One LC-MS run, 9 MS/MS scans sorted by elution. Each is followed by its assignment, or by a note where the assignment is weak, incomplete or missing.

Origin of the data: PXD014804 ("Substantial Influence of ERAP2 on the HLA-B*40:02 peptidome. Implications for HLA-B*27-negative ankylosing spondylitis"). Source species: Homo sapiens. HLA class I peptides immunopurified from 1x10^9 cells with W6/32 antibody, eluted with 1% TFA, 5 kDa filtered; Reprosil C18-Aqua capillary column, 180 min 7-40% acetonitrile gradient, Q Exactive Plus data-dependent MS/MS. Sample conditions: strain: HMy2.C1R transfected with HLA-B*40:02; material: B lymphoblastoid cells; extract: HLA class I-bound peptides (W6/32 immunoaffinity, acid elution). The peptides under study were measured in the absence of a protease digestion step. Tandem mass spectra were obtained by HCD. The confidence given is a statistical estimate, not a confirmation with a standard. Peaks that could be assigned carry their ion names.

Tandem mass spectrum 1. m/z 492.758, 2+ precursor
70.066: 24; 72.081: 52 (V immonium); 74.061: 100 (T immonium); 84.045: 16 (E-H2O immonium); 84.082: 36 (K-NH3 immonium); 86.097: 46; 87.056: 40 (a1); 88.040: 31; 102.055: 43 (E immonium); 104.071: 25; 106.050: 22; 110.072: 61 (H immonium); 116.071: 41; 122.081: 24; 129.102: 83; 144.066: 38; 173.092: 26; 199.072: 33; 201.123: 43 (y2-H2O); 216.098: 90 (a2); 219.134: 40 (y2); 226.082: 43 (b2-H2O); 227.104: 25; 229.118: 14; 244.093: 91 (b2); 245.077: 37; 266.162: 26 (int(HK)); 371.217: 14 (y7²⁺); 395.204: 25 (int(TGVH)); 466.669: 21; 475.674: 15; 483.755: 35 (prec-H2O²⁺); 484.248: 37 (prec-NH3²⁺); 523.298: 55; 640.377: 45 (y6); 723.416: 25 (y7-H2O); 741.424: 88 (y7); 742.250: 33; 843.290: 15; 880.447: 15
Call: NETGVHKTV
Confidence: 65%
Close rivals: anything else - 35%

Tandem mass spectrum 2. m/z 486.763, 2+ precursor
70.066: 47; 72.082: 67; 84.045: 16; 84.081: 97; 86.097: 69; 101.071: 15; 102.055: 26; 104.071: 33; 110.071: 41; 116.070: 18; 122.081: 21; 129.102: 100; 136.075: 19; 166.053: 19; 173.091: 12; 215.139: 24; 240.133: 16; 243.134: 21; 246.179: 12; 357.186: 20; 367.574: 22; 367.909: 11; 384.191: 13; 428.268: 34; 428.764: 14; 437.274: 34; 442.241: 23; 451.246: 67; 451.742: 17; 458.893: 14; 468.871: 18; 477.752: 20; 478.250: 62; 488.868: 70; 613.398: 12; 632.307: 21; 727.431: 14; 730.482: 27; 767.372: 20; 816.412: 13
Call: no reliable match

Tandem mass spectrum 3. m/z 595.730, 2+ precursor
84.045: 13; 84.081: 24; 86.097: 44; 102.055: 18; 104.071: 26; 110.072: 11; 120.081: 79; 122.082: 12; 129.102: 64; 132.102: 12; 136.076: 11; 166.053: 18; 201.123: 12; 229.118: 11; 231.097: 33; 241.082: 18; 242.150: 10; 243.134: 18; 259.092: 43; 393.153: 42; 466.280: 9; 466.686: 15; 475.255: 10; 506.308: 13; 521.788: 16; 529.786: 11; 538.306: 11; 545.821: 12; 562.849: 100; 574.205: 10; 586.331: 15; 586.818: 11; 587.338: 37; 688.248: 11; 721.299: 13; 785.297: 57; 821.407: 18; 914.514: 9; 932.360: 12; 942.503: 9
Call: unidentified

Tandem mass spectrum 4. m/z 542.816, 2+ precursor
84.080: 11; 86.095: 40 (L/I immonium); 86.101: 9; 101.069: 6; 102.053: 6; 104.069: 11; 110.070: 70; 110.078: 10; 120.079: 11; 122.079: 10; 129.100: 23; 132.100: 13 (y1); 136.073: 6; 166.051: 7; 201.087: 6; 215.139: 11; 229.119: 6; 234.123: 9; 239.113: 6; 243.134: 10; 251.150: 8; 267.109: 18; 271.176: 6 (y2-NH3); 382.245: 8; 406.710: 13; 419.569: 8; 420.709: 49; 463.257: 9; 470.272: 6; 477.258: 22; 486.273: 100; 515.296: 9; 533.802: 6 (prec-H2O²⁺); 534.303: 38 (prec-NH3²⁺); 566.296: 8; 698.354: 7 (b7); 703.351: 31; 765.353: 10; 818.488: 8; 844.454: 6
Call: REGNAVAVRL
Confidence: 40%
Close rivals: anything else - 60%

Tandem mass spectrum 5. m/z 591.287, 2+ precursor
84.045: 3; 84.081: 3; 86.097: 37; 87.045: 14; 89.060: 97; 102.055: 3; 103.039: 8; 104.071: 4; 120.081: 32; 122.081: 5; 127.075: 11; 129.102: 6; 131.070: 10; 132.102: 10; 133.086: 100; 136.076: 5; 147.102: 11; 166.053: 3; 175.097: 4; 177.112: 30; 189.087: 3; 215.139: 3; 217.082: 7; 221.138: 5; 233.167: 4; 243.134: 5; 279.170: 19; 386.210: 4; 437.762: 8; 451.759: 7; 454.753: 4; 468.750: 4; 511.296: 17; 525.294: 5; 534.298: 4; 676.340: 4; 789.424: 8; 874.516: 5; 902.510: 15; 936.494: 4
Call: no reliable match

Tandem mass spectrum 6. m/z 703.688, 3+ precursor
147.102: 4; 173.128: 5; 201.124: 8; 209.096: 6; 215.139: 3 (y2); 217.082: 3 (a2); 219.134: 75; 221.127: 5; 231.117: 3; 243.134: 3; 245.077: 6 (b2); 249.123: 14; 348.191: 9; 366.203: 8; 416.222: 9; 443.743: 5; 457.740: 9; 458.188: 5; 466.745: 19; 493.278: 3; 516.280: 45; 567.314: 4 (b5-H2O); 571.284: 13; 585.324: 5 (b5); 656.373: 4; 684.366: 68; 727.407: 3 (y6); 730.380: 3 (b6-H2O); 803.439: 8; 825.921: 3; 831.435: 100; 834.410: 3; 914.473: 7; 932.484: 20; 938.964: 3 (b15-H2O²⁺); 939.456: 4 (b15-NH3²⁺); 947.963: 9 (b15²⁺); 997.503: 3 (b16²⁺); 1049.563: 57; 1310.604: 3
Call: EDVKIYLDENYERINVP
Confidence: 90%

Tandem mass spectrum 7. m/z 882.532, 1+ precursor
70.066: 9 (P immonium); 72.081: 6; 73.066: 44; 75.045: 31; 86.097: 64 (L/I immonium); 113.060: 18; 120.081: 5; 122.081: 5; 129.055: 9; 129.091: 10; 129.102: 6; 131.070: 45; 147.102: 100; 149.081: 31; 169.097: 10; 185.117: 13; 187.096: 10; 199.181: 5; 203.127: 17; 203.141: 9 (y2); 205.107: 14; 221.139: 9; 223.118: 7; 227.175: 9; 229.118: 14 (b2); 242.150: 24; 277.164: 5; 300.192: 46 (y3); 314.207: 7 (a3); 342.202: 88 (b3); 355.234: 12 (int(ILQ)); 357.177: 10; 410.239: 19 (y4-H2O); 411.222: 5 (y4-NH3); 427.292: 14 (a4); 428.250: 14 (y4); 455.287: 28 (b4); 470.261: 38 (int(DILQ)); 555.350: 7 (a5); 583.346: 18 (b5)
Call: IDILQPAI
Confidence: 90%
Close rivals: IDIIQPAL - 5%
These differ only by I and L, which have the same mass.

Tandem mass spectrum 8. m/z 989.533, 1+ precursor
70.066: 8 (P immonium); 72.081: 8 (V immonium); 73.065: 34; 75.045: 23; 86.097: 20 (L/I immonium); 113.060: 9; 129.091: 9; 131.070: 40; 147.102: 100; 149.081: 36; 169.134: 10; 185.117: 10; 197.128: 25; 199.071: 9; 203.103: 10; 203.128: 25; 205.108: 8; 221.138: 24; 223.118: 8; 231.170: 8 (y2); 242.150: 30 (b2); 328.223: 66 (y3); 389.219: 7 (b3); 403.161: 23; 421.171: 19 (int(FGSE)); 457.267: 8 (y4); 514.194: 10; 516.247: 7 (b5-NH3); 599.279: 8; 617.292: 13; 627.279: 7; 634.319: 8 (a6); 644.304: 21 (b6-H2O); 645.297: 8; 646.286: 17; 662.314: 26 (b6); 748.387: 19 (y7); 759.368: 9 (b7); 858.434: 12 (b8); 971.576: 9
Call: LQFGSEPVL
Confidence: 98%

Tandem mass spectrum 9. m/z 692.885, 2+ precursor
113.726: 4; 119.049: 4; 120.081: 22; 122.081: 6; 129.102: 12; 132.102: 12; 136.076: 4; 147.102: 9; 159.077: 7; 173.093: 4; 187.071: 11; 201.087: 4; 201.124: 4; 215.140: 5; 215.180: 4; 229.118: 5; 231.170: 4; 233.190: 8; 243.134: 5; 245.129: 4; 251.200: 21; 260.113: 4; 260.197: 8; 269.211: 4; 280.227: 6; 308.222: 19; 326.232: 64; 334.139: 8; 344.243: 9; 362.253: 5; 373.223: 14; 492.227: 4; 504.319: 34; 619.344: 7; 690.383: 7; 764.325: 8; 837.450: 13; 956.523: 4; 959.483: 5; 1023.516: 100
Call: no peptide assigned